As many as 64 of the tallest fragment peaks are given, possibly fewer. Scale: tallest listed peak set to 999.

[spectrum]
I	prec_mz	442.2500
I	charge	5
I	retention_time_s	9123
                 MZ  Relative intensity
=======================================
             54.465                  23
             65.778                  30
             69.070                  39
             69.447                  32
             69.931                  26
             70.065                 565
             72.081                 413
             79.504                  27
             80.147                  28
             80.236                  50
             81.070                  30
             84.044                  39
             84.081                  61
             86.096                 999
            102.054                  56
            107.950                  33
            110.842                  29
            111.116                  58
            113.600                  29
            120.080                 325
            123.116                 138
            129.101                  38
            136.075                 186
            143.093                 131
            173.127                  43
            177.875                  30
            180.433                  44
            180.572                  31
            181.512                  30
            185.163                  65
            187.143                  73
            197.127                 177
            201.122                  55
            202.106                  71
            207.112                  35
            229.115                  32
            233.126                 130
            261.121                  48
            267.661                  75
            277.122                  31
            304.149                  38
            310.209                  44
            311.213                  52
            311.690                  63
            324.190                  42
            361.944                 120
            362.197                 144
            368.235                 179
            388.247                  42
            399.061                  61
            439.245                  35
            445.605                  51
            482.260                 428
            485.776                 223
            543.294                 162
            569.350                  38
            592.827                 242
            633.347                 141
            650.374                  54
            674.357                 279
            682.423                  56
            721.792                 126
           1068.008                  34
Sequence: KRFFALPYVDHFLRLER
Certainty: high, 90%
PTMs: none; Elemental formula: C106H159N29O23; Calculated mass: 2206.2164 Da; Precursor error: -1.2 ppm; Cleavages seen: 6 of 16; Measured neutral mass: 2206.214 Da; Residues the ladder does not order: K1-A5, H11-R17
Fragment matches: 485.776 = y7²⁺; 324.190 = y7³⁺; 543.294 = y8²⁺; 592.827 = y9²⁺; 674.357 = y10²⁺; 482.260 = y11³⁺; 650.374 = b5; 633.347 = b5-NH3; 233.126 = internal PY-CO; 261.121 = internal PY; 70.065 = imm P; 72.081 = imm V; 84.044 = imm E-H2O; 84.081 = imm K-NH3; 86.096 = imm L/I; 102.054 = imm E; 120.080 = imm F; 136.075 = imm Y

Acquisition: The sample comes from Homo sapiens. Experimental condition: strain: U2OS; material: cells; method: SILAC labelling, Q Exactive. The digestion used trypsin. Peptide fragmentation: HCD.